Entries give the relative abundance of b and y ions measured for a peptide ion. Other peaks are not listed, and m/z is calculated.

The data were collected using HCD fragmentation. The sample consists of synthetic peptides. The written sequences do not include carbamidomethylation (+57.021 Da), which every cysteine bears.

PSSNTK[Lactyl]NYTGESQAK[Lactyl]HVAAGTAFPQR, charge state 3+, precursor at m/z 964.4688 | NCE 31
-----
175.119[4] (y_1)
185.092[2] (b_2)
272.124[2] (b_3)
386.167[3] (b_4)
400.230[6] (y_3)
487.215[4] (b_5)
547.299[2] (y_4)
577.807[3] (y_11²⁺)
618.336[1] (y_5)
677.865[1] (y_12²⁺)
687.331[3] (b_6)
713.383[2] (y_13²⁺)
719.383[1] (y_6)
769.342[1] (b_14²⁺)
776.405[7] (y_7)
777.413[2] (y_14²⁺)
801.374[1] (b_7)
820.929[3] (y_15²⁺)
847.442[8] (y_8)
869.400[1] (b_15²⁺)
885.450[1] (y_16²⁺)
913.961[4] (y_17²⁺)
918.479[16] (y_9)
937.929[2] (b_16²⁺)
964.485[100] (y_18²⁺)
987.464[1] (b_17²⁺)
1017.548[7] (y_10)
1022.982[1] (b_18²⁺)
1046.016[3] (y_19²⁺)
1058.501[1] (b_19²⁺)
1065.485[1] (b_9)
1103.038[11] (y_20²⁺)
1154.607[7] (y_11)
1203.096[2] (y_21²⁺)
1246.588[1] (b_23²⁺)
1251.549[1] (b_11)
1310.641[1] (y_23²⁺)
1354.157[2] (y_24²⁺)
1397.673[1] (y_25²⁺)
1425.760[1] (y_13)
1537.677[1] (b_14)
1553.818[1] (y_14)
1640.850[2] (y_15)
1737.793[1] (b_15)
1769.893[1] (y_16)
1826.914[1] (y_17)
1927.962[1] (y_18)
1973.920[1] (b_17)
-----

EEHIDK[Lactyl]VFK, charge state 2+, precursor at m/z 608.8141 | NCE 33
-----
147.113[50] (y_1)
259.092[3] (b_2)
294.181[60] (y_2)
393.250[12] (y_3)
396.151[42] (b_3)
412.693[5] (b_6²⁺)
462.227[1] (b_7²⁺)
479.771[100] (y_7²⁺)
509.235[9] (b_4)
544.293[18] (y_8²⁺)
593.366[21] (y_4)
624.262[13] (b_5)
708.393[66] (y_5)
821.477[65] (y_6)
824.378[31] (b_6)
923.447[18] (b_7)
958.536[23] (y_7)
1070.515[4] (b_8)
-----

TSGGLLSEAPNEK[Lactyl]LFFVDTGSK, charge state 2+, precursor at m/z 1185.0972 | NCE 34
-----
147.113[42] (y_1)
189.087[18] (b_2)
291.166[28] (y_3)
303.130[36] (b_4)
392.214[49] (y_4)
416.214[41] (b_5)
507.241[75] (y_5)
606.309[36] (y_6)
753.378[100] (y_7)
900.446[44] (y_8)
1013.530[38] (y_9)
1553.785[47] (y_13)
-----

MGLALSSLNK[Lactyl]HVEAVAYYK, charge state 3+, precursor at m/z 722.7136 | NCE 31
-----
147.113[46] (y_1)
189.069[100] (b_2)
302.153[98] (b_3)
310.176[69] (y_2)
373.190[40] (b_4)
473.239[44] (y_3)
486.274[6] (b_5)
540.280[1] (y_9²⁺)
544.277[54] (y_4)
573.307[2] (b_6)
612.824[1] (b_11²⁺)
640.338[2] (y_10²⁺)
643.345[16] (y_5)
697.359[12] (y_11²⁺)
714.382[23] (y_6)
753.901[14] (y_12²⁺)
773.423[3] (b_8)
797.417[29] (y_13²⁺)
811.932[2] (b_15²⁺)
840.933[93] (y_14²⁺)
843.425[7] (y_7)
847.451[1] (b_16²⁺)
887.466[8] (b_9)
897.475[44] (y_15²⁺)
928.982[1] (b_17²⁺)
932.994[55] (y_16²⁺)
942.493[28] (y_8)
989.536[7] (y_17²⁺)
1018.047[15] (y_18²⁺)
1079.552[15] (y_9)
1087.582[1] (b_10)
1279.668[9] (y_10)
1323.709[1] (b_12)
1393.711[13] (y_11)
1506.795[1] (y_12)
1593.827[2] (y_13)
1622.857[1] (b_15)
1680.859[6] (y_14)
-----

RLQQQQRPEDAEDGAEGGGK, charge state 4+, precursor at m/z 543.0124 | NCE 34
-----
147.113[13] (y_1)
204.134[8] (y_2)
261.156[7] (y_3)
318.177[23] (y_4)
447.220[21] (y_5)
469.768[7] (b_7²⁺)
518.257[9] (y_6)
575.278[24] (y_7)
640.329[100] (b_10²⁺)
675.847[52] (b_11²⁺)
690.305[23] (y_8)
694.308[5] (y_14²⁺)
740.369[18] (b_12²⁺)
797.882[11] (b_13²⁺)
826.393[11] (b_14²⁺)
-----